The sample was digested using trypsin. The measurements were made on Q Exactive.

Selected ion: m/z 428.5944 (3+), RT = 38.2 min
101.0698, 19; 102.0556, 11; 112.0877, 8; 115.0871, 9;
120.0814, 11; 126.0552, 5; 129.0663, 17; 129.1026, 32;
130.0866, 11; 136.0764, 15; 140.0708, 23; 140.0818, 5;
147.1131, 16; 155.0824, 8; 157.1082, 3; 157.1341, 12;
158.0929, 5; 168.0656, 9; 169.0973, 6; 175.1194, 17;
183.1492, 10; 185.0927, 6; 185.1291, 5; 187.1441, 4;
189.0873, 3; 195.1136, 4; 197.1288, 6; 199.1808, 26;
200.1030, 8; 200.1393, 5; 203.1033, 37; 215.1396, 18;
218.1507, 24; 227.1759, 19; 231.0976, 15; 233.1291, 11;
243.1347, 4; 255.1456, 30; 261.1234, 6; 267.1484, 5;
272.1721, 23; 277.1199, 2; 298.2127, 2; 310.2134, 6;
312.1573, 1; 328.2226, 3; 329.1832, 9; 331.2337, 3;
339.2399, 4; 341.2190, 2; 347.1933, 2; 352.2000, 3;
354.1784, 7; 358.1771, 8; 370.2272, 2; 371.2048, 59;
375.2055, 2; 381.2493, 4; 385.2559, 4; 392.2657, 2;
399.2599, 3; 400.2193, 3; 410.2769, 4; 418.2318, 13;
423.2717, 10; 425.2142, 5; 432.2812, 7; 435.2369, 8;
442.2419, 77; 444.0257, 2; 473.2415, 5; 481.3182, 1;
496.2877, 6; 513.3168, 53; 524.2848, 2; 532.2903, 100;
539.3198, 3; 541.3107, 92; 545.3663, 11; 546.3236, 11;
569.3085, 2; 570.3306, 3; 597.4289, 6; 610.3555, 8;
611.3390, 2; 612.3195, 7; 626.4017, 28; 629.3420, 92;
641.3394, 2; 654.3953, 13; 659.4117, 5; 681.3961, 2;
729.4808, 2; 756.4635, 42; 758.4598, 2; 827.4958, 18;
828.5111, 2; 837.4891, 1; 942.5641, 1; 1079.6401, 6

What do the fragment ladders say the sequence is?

With a charge of 3+, the precursor at m/z 428.5944 amounts to 1282.761 Da as a neutral molecule.

Reading the y ions from the C-terminus, with water plus a proton (19.018) as the start:
y1 147.1131: +128.0953 = K
y2 218.1507: +71.0376 = A
y3 347.1933: +129.0426 = E
y4 418.2318: +71.0385 = A
y5 546.3236: +128.0918 = K
y6 659.4117: +113.0881 = L/I
y7 756.4635: +97.0518 = P
y8 827.4958: +71.0323 = A
Subtracting the last y ion from MH+: 456.27 = a gap, left open

The steps fix <gap 456.27>APLKAEAK, where a mass stands for residues that they leave open. L is written for L/I.

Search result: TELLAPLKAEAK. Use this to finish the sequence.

456.27: TELL, 456.258 by calculation
The whole peptide comes to 1282.750 Da, against 1282.761 measured.

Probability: 90%
What each peak is: 756.4635 y7, 203.1033 a2, 129.1026 y1-18, 218.1507 y2, 827.4958 y8, 147.1131 y1, 231.0976 b2, 418.2318 y4, 102.0556 E immonium, 130.0866 y1-17, 546.3236 y5, 329.1832 y3-18, 659.4117 y6, 200.1393 y2-18, 400.2193 y4-18, 370.2272 y7-17^2, 347.1933 y3
Likely interfering peptide: GAALITIAK/2 at m/z 429.28, with 129.0663 b2, 200.1030 b3, 331.2337 y3, 432.2812 y4, 545.3663 y5